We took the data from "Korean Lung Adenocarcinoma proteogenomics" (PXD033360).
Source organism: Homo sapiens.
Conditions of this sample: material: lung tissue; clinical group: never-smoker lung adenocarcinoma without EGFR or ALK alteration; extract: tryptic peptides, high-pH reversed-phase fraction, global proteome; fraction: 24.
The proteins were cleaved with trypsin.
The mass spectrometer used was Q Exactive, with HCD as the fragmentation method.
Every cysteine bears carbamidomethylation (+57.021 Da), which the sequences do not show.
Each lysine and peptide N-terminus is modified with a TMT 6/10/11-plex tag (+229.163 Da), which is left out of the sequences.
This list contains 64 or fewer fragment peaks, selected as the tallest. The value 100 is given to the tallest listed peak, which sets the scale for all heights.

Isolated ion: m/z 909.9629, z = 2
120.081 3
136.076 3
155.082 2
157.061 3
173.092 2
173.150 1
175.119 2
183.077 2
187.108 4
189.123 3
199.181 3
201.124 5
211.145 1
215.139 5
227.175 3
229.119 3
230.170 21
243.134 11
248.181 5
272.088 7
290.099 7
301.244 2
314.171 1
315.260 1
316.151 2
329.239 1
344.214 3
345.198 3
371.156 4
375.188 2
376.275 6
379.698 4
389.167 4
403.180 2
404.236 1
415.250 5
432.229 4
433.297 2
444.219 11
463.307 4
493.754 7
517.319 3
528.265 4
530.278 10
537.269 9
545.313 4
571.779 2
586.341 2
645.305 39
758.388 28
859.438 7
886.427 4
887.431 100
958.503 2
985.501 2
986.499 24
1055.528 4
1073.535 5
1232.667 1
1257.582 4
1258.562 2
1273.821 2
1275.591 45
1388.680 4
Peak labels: 887.431 [b6], 1275.591 [b10], 645.305 [b4], 758.388 [b5], 986.499 [b7], 230.170 [tag ion], 243.134 [internal-LE], 530.278 [b3], 859.438 [a6], 290.099 [internal-SSD], 272.088 [internal-SSD-H2O], 201.124 [internal-DL-CO], 1073.535 [b8], 215.139 [internal-LE-CO], 415.250 [b2], 187.108 [internal-VS], 1388.680 [b11], 389.167 [internal-VSSD], 1257.582 [b10-H2O], 1055.528 [b8-H2O], 227.175 [internal-II], 344.214 [b1], 229.119 [internal-DL], 189.123 [y2], 199.181 [internal-II-CO], 316.151 [internal-EVS], 958.503 [a7], 1258.562 [b10-NH3], 403.180 [internal-EVSS], 314.171 [internal-IEA]
Peptide call: NADDLEVSSDIIEAV (99%)
Modified residues: only the fixed ones | Precursor error: +0.8 ppm | Matched intensity: 77% | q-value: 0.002 | Neutral mass: 1817.911 Da | Residues whose order the peaks leave open: S9-D10, I12-E13, A14-V15